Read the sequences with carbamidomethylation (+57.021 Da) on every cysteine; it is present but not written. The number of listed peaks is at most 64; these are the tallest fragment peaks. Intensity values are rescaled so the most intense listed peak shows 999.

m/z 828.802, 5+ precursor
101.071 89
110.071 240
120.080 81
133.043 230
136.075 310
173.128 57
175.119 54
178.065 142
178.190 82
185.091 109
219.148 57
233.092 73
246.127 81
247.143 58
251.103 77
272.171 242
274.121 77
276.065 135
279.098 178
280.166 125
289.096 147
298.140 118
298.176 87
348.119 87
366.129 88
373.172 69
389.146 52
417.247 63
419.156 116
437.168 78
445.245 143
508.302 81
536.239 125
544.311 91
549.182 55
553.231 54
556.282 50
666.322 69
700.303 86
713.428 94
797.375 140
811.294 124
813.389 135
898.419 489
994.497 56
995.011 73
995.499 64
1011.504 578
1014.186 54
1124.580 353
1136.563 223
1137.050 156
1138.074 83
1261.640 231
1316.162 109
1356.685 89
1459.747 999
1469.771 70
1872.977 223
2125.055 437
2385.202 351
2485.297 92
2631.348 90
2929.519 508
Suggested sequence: YDSAVDCICQPSIFVIFHDTQALPTHLITCEHVPR [very high]
Chemical formula: C183H279N49O55S3 | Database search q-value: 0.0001
Peak assignments: immonium Q 101.071, immonium H 110.071, immonium F 120.080, immonium C(cam) 133.043, immonium Y 136.075, y1 175.119, int PS 185.091, int FV-CO 219.148, int CI-CO 246.127, int FV 247.143, a2 251.103, y2 272.171, int CI 274.121, int DC 276.065, b2 279.098, int PSI-H2O 280.166, int CQ 289.096, int PSI 298.176, b3-H2O 348.119, b3 366.129, int DSAV 373.172, int DCI 389.146, b4-H2O 419.156, b4 437.168, int PSIF 445.245, y4 508.302, b5 536.239, int PSIFV 544.311, int DCIC 549.182, y6 797.375, b7 811.294, y7 898.419, y17++ 994.497, y8 1011.504, y9 1124.580, y19++ 1136.563, y10 1261.640, y22++ 1316.162, y12 1459.747, y16 1872.977, y18 2125.055, y20 2385.202, y22 2631.348

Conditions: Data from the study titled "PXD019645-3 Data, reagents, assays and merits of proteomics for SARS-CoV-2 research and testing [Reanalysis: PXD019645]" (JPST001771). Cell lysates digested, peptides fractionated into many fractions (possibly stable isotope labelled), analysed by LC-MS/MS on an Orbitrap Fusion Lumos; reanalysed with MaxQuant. Peptides were produced with trypsin as the protease. The spectra were recorded on Orbitrap Fusion Lumos.